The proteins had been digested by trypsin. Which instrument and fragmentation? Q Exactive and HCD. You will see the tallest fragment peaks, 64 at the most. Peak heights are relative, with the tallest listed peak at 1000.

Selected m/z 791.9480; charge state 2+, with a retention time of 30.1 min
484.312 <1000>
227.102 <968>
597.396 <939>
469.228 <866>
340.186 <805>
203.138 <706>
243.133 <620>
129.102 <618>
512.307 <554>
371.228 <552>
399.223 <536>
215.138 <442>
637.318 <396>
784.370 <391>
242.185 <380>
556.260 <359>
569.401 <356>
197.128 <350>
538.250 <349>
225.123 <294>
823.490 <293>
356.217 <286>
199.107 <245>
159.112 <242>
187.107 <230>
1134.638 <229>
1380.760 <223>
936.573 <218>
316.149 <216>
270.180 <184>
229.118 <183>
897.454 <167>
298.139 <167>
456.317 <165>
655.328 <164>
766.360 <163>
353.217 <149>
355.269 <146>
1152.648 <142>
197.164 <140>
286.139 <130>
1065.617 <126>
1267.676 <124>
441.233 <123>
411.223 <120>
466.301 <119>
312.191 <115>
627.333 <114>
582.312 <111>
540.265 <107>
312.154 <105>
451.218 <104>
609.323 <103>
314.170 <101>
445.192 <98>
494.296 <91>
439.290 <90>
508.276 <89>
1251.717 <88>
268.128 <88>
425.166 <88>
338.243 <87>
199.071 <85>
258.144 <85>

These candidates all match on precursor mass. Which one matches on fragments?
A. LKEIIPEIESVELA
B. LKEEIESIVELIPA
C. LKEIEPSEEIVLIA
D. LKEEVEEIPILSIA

Candidate A, LKEIIPEIESVELA. A count of matched b and y ions gives 11 for A, 3 for B, 7 for C and 4 for D.

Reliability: 99%
Fragment assignments:
- y2, 203.138
- b2, 242.185
- int. ESV-H2O, 298.139
- y3-H2O, 314.170
- int. ESV, 316.149
- int. IPE, 340.186
- b3-H2O, 353.217
- int. EII, 356.217
- b3, 371.228
- int. ESVE, 445.192
- a4, 456.317
- b4-H2O, 466.301
- int. PEIE, 469.228
- b4, 484.312
- int. PEIES, 556.260
- a5, 569.401
- b5, 597.396
- int. PEIESV, 655.328
- b7, 823.490
- b8, 936.573
- b9, 1065.617
- b10-H2O, 1134.638
- b10, 1152.648
- b11, 1251.717
- b12, 1380.760